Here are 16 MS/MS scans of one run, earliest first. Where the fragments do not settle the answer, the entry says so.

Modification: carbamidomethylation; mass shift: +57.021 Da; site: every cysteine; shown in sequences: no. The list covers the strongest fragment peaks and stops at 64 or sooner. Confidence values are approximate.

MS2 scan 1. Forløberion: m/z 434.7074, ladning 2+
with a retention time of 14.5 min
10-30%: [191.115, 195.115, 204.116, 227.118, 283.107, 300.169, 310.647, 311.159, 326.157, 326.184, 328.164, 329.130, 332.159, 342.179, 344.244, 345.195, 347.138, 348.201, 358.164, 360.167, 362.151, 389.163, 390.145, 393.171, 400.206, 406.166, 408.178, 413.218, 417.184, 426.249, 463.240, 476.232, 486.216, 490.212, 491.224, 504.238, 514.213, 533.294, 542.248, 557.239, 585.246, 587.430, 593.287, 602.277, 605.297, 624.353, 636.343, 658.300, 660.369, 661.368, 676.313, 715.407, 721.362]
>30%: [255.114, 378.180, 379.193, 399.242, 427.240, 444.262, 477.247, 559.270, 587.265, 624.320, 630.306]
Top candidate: M(+15.99)PFVCAK
Certainty: 0.60
Competing matches: none of these 0.40
Peak assignments: y3 (378.180), y4 (477.247), y5 (624.320), b5-CH4SO (587.265), b3-CH4SO (328.164), y3-H2O (360.167), b6-CH4SO (658.300), y6 (721.362), b4 (491.224)

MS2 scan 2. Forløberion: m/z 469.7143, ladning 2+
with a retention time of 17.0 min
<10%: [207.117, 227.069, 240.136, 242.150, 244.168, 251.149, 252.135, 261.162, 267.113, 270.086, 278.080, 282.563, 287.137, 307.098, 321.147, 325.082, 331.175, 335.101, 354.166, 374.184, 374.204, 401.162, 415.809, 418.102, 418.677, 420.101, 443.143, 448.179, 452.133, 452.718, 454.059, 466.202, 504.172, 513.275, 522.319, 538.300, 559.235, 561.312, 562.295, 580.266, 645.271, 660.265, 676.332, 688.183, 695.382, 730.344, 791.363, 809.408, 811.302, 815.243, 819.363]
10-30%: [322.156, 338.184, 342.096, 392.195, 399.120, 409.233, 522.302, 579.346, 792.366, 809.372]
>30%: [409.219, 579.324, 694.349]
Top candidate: EDDGIAYR
Certainty: 0.99
Precursor error: -0.1 ppm | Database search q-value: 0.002 | Residues the ladder does not order: Y7-R8
Peak assignments: y5 (579.324), y3 (409.219), y6 (694.349), y7 (809.372), y2 (338.184), y4 (522.302), y3-NH3 (392.195), b4-H2O (399.120), b3-H2O (342.096), y7-H2O (791.363), b2-H2O (227.069), int GIA (242.150), y5-NH3 (562.295), y6-H2O (676.332)

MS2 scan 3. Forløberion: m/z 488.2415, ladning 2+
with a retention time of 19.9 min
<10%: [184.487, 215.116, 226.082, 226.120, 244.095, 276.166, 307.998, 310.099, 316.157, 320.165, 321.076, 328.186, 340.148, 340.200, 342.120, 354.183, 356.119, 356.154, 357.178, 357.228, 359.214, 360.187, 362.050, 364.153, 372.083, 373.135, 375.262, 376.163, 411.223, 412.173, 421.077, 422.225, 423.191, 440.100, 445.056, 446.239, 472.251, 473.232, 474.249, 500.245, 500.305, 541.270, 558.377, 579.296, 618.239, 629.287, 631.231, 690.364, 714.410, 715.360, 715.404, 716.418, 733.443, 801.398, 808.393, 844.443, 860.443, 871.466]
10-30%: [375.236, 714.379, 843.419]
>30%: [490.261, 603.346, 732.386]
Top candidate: DQEIDVTR
Certainty: 0.98
Precursor error: +1.6 ppm | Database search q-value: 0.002 | Residues the ladder does not order: T7-R8
Peak assignments: y6 (732.386), y5 (603.346), y4 (490.261), y7-NH3 (843.419), y3 (375.236), y6-H2O (714.379), b2 (244.095), y4-NH3 (473.232), y4-H2O (472.251), y3-H2O (357.228), y2 (276.166), y7 (860.443), int IDV (328.186), b2-H2O (226.082), y6-NH3 (715.360), b3 (373.135)

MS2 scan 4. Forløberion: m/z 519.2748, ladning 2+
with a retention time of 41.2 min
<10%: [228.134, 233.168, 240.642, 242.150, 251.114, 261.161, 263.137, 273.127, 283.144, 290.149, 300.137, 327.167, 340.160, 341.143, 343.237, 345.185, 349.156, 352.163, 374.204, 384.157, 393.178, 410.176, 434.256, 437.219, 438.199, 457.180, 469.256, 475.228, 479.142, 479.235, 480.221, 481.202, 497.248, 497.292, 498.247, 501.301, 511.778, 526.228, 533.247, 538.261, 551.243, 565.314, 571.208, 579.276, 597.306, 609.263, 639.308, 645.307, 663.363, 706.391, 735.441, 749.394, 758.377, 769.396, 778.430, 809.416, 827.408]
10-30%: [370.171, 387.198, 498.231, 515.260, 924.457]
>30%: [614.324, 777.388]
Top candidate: LFYVQPDR
Certainty: 0.98
Precursor error: +0.8 ppm | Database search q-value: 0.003 | Residues the ladder does not order: D7-R8
Peak assignments: y6 (777.388), y5 (614.324), y4-NH3 (498.231), y3 (387.198), y4 (515.260), y7 (924.457), y3-NH3 (370.171), a2 (233.168), b2 (261.161), int QPD (341.143), y2 (290.149), int VQ (228.134), y4-H2O (497.248), int YV (263.137)

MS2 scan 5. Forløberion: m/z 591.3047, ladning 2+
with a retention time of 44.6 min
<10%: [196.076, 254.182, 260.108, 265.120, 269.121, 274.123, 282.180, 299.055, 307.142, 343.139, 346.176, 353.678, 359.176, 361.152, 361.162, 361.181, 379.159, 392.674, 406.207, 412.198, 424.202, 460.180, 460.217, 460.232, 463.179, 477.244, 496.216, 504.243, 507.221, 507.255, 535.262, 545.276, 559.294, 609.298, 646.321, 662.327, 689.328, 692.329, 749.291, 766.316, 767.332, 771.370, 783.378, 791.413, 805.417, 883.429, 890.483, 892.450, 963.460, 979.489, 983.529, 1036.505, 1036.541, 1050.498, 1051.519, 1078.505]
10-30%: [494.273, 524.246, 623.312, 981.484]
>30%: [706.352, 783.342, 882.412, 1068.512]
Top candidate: ISVVCVYGER
Certainty: 0.99
Precursor error: +3.2 ppm | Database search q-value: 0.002 | Residues the ladder does not order: G8-R10
Peak assignments: y6 (783.342), y7 (882.412), y9 (1068.512), y8 (981.484), y5 (623.312), y4 (524.246), b3-H2O (282.180), y3 (361.181), y4-NH3 (507.221), int VC (260.108), int VVC (359.176), y9-H2O (1050.498), y8-H2O (963.460), b5 (559.294), y6-NH3 (766.316)
Apparently also in the isolation window: FGSSVPDATFR (2+, m/z 592.29): b4 (379.159), y4 (494.273), y5 (609.298), y6 (706.352), y7 (805.417), y8 (892.450), y9 (979.489), y10 (1036.505)

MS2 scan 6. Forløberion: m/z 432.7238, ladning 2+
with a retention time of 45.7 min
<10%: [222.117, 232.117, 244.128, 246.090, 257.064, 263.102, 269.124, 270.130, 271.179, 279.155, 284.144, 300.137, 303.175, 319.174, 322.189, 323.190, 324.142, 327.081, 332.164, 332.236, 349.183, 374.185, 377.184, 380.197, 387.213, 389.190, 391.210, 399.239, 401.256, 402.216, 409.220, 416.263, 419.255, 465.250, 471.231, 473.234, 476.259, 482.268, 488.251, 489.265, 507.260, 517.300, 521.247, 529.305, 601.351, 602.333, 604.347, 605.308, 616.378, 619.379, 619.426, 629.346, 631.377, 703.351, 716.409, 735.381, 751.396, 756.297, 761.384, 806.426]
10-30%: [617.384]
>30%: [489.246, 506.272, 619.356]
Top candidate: NMLPSFR
Certainty: 0.50
Competing matches: none of these 0.50
Peak assignments: y4 (506.272), y4-NH3 (489.246), y5 (619.356), b2 (246.090), y3 (409.220), y5-H2O (601.351), y2 (322.189), y3-H2O (391.210), y5-NH3 (602.333)

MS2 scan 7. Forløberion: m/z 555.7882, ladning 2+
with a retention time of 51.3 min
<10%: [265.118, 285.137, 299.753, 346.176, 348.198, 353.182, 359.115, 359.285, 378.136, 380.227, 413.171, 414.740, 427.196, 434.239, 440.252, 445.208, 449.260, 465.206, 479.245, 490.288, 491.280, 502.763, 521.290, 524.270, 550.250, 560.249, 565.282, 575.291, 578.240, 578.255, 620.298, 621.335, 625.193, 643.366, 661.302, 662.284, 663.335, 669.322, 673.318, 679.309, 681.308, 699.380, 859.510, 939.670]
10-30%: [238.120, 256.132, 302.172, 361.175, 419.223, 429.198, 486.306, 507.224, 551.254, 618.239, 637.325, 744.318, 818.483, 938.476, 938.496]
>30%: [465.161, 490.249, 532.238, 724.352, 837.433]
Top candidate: ATTISFDDIK
Certainty: 0.90
Precursor error: +1.3 ppm | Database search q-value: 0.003 | Residues the ladder does not order: A1-T2, D7-K10
Peak assignments: int SFDD (465.161), y6 (724.352), y7 (837.433), y4 (490.249), b3-H2O (256.132), y8 (938.476), y5 (637.325), int TIS (302.172), y7(2+) (419.223), y5-NH3 (620.298), b6 (621.335)

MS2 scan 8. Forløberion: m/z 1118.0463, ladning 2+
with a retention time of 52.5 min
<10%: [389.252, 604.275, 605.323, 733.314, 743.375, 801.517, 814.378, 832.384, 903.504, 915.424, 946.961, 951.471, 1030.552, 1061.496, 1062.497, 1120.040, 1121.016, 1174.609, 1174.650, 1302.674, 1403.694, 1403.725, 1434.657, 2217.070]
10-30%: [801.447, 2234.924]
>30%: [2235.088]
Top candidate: VGSVTCEVTQGSQTPVSETLR
Certainty: 0.99
Precursor error: -3.1 ppm | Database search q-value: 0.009 | Residues the ladder does not order: V1-V4, T5-C6, G11-S12, Q13-T14, P15-V16, S17-E18, T19-R21
Peak assignments: prec (2235.088), y7 (801.447), y11 (1174.609), b8 (832.384), b10 isotope (1062.497), b10 (1061.496), b7 (733.314), y13 (1403.725), y5 (605.323), b6 (604.275), y9 (1030.552), y17(2+) (946.961), y3 (389.252), b14 (1434.657), y14-NH3(2+) (743.375), b8-H2O (814.378), y12 (1302.674), b9-H2O (915.424)

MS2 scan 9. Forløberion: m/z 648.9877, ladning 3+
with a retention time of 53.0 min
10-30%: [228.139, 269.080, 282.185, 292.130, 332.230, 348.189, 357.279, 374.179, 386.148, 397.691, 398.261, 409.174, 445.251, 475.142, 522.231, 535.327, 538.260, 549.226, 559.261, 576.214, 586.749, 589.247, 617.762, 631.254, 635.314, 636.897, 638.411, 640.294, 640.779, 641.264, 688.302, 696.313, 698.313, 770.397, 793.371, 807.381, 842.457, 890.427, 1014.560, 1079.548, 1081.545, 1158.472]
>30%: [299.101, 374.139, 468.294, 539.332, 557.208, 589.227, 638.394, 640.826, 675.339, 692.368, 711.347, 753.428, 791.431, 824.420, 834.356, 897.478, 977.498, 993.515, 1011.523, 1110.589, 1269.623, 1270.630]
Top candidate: VFIGEECVGGGSDVAALHK
Certainty: 0.99
Precursor error: +0.1 ppm | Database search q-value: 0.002 | Residues the ladder does not order: V1-I3, G4-E6, G11-S12, A16-K19
Peak assignments: y11 (1011.523), y13 (1270.630), y11-H2O (993.515), y12 (1110.589), y4 (468.294), b6 (675.339), y9 (897.478), y5 (539.332), y6 (638.394), y7 (753.428), y16(2+) (793.371), a3 (332.230)

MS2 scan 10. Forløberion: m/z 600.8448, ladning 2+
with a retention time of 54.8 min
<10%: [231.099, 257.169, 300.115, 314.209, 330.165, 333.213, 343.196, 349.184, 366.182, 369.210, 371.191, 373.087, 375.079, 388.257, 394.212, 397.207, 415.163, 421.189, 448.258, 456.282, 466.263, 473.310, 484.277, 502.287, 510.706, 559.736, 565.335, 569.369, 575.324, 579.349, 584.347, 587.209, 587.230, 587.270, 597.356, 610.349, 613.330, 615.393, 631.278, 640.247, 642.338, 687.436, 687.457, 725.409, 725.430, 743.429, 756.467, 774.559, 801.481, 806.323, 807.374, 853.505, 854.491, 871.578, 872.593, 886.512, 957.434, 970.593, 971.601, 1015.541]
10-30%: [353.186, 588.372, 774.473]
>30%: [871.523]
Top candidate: TEVPSVSLLQK
Certainty: 0.90
Precursor error: -0.9 ppm | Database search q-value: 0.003 | Residues the ladder does not order: T1-E2, S7-L8, L9-K11
Peak assignments: y8 (871.523), y7 (774.473), y5 (588.372), int PSVSL (484.277), int PSVS (371.191), y6 (687.436), y3 (388.257), y8-H2O (853.505), int SLL (314.209), b2 (231.099), y8-NH3 (854.491), b6 (613.330), y9 (970.593), y7-H2O (756.467), b3 (330.165)

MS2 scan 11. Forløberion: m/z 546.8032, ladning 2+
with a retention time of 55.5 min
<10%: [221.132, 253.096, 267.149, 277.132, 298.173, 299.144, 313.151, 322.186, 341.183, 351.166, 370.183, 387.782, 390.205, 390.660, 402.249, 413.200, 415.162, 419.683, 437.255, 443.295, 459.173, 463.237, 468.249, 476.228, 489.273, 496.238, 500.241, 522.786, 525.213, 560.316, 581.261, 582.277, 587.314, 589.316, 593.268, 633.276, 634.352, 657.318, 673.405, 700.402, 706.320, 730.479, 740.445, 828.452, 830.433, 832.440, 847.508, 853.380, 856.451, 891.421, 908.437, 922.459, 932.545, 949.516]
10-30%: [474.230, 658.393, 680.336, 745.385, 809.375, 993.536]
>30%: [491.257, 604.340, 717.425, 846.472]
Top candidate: VFELLTNTR
Certainty: 0.98
Precursor error: -5.2 ppm | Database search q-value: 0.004 | Residues the ladder does not order: N7-R9
Peak assignments: y7 (846.472), y5 (604.340), y6 (717.425), y4 (491.257), y8 (993.536), y4-NH3 (474.230), y5-NH3 (587.314), y3 (390.205), b4 (489.273), y6-NH3 (700.402), y7-H2O (828.452)

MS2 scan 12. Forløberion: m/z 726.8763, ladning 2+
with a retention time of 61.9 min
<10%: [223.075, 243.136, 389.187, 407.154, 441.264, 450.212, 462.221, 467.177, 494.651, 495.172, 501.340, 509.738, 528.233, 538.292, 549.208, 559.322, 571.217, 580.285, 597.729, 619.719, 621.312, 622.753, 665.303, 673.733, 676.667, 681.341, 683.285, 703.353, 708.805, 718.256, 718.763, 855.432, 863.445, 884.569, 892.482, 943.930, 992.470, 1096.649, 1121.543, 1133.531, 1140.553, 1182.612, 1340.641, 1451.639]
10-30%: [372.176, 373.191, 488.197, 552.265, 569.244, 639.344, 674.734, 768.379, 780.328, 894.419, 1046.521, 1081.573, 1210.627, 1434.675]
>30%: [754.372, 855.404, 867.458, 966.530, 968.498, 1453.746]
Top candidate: IEEILSSYEIEK
Certainty: 0.95
Precursor error: -1.0 ppm | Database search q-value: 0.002 | Residues the ladder does not order: I1-E2, Y8-K12
Peak assignments: y8 (968.498), y7 (855.404), y10 (1210.627), y6 (768.379), b9-H2O (1046.521), y9 (1081.573), b3 (372.176), b2 (243.136), int SSYE (467.177), y5 (681.341)
Apparently also in the isolation window: NVVFVIDQSGSMR (2+, m/z 726.37): y4 (450.212), b5 (559.322), y6 (665.303), y7 (780.328)

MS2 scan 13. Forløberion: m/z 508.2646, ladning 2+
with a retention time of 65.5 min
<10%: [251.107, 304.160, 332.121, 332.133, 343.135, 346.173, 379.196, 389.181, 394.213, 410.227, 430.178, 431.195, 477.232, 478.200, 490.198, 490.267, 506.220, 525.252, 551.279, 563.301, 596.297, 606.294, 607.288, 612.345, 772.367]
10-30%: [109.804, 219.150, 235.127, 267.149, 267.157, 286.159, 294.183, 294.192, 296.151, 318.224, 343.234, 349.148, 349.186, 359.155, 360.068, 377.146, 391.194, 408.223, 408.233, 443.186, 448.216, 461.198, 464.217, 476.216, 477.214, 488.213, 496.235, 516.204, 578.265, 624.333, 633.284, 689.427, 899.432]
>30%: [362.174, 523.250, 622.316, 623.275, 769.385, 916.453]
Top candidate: VFFVDNFK
Certainty: 0.95
Precursor error: -2.8 ppm | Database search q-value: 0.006 | Residues the ladder does not order: F7-K8
Peak assignments: y6 (769.385), y4 (523.250), y7 (916.453), y5 (622.316), y2 (294.183), y3 (408.223), y7-NH3 (899.432), int FVDN (476.216), int DNF (377.146), a2 (219.150), y3-NH3 (391.194), b3 (394.213), y4-NH3 (506.220)

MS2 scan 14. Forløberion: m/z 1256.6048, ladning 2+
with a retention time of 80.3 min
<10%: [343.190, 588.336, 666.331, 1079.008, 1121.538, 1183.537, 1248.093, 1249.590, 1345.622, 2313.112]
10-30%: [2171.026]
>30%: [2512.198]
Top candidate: AQAAPLTQDFM(+15.99)TQFTQEAEQLK
Certainty: 0.60
Competing matches: none of these 0.40
Peak assignments: prec (2512.198), y18 (2171.026), y20 (2313.112), prec-NH3(2+) (1248.093), y5 (588.336), y19(2+) (1121.538)

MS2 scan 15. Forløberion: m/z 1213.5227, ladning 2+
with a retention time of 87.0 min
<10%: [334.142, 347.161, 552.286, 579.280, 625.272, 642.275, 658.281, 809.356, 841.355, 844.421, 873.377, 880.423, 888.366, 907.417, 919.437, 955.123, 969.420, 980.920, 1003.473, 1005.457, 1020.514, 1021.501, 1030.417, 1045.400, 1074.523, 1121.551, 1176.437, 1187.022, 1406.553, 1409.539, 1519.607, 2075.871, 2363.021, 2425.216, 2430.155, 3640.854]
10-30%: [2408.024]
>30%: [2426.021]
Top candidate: TSYNLNDVLTEMGM(+15.99)TDMFGDR
Certainty: 0.90
Competing matches: TSYNLNDVLTEM(+15.99)GMTDMFGDR 0.10
Precursor error: +3.0 ppm | Residues the ladder does not order: T1-N4, N6-V8, G13-M14, T15-D16, M17-F18, G19-R21
Peak assignments (best match): prec (2426.021), b5 (579.280), b8 (907.417), y12 (1406.553), y5 (625.272), y7 (841.355), b10 (1121.551), y13 (1519.607), b9-NH3 (1003.473), y17(2+) (980.920), y10 (1176.437), y9 (1045.400), b9 (1020.514), b3-H2O (334.142), y3 (347.161)

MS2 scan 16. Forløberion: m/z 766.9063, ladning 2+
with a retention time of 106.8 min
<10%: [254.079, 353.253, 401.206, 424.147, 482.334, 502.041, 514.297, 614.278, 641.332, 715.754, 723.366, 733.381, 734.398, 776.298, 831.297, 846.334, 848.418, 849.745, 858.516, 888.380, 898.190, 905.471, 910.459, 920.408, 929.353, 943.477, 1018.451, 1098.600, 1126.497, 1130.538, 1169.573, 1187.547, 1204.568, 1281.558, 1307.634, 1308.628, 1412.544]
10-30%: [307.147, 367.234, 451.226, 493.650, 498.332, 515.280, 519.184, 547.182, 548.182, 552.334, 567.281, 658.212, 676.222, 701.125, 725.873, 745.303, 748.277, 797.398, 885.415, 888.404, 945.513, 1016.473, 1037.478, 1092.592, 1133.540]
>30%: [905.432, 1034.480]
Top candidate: ILTAVEGDCDVVLK isolated at M+1
Certainty: 0.90
Residues the ladder does not order: I1-T3, C9-K14
Peak assignments: y9 (1034.480), y8 (905.432), y9-H2O (1016.473), y8-NH3 (888.404), b5 (498.332), y10(2+) (567.281), y10 (1133.540), y7 (848.418), y11-NH3 (1187.547), y6 (733.381), y11 (1204.568)

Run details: The study characterises the proteome of rainbow trout coelomic fluid and looks for proteins that explain why salmonid eggs stay viable after ovulation. Coelomic fluid from three salmonid species was compared with ovarian fluid from non-salmonid fishes. Rainbow trout coelomic fluid was also fractionated by gel filtration and anion exchange, and the fractions that preserved egg viability were analysed. Enzymatic digestion was performed using trypsin. What were the spectra measured on? timsTOF Pro.